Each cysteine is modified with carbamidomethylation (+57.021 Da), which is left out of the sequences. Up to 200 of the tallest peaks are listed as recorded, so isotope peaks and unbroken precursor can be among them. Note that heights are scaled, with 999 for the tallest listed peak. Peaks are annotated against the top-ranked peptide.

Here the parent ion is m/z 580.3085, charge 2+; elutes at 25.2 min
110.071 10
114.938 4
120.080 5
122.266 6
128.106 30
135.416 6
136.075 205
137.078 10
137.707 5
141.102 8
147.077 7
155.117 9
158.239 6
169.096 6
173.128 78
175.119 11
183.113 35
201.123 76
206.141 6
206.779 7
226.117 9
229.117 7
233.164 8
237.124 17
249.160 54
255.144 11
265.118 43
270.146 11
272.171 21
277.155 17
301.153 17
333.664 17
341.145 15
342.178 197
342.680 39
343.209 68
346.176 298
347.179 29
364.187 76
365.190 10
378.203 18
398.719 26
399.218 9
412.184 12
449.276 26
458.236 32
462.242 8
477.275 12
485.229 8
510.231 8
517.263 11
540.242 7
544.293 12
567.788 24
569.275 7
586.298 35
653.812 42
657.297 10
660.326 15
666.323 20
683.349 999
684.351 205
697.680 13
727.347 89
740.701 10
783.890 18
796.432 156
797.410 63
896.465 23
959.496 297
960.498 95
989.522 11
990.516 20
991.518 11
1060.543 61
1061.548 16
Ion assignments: y1 +R at 175.119 | y2 +P at 272.171 | y3 +A at 343.209 | y4 +D at 458.236 | y5 +Q at 586.298 | y6 +P at 683.349 | y6^2+ at 342.178 | y7 +L at 796.432 | y7^2+ at 398.719 | y8 +Y at 959.496 | y9 +T at 1060.543 | b2 +VT at 201.123 | b3 +Y at 364.187 | b4 +L at 477.275 | y2-NH3 at 255.144 | y6-NH3 at 666.323 | y6-NH3^2+ at 333.664 | b2-H2O at 183.113 | b3-H2O at 346.176 | a2 at 173.128 | a4 at 449.276 | int AP-CO at 141.102 | int AP at 169.096 | int PQ at 226.117 | int TY-CO at 237.124 | int YL-CO at 249.160 | int TY at 265.118 | int YL at 277.155 | int PQD at 341.145 | int TYL at 378.203 | int PQDA at 412.184 | imm Y at 136.075 | imm Y 13C at 137.078 | y6^2+ 13C at 342.680 | b3-H2O 13C at 347.179 | b3 13C at 365.190 | y7^2+ 13C at 399.218 | y6 13C at 684.351 | y8 13C at 960.498 | y9 13C at 1061.548
Call: VTYLPQDAPR [99%]
Modified residues: none | Precursor error: -0.8 ppm | Backbone bonds with an ion: 9 of 9 | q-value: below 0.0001 | Order not fixed by the main ion series: none

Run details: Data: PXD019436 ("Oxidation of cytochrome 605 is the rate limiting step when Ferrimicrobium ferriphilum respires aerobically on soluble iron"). Species sampled: Ferrimicrobium acidiphilum DSM 19497. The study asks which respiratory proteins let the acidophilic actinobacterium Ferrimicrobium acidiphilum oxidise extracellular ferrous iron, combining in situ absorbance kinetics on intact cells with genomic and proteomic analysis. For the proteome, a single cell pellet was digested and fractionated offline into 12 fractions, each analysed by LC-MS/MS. Conditions of this sample: strain: DSM 19497; material: cells. Proteolytic enzyme: trypsin. Acquisition: HCD on Orbitrap Fusion.